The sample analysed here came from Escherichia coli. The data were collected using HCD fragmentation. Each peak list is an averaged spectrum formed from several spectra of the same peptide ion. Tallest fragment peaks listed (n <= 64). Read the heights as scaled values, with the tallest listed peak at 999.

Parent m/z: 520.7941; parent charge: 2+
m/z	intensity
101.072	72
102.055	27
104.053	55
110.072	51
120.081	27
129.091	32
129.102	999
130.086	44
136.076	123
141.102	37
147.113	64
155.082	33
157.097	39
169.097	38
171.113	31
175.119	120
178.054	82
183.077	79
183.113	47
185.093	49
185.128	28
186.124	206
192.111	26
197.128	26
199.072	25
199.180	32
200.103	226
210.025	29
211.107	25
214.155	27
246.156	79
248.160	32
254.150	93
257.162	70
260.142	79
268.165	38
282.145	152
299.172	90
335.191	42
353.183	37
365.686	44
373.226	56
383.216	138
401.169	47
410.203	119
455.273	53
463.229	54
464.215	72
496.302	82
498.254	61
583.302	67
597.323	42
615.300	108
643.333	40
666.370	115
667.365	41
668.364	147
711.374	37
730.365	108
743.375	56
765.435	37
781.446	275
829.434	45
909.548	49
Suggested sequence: MKLAVYSTK
Probability: 0.99
Modifications: none | Intensity explained: 40% | Backbone bonds with an ion: 8 of 8 | Taxon: Escherichia coli | Order not shown by the fragments: none
Labelled peaks:
- immonium M, 104.05
- y1-18, 129.10
- y1-17, 130.09
- immonium Y, 136.08
- y1, 147.11
- y2, 248.16
- b2, 260.14
- y3, 335.19
- b3, 373.23
- y8(2+), 455.27
- y4, 498.25
- y5, 597.32
- y6, 668.36
- y7, 781.45
- y8, 909.55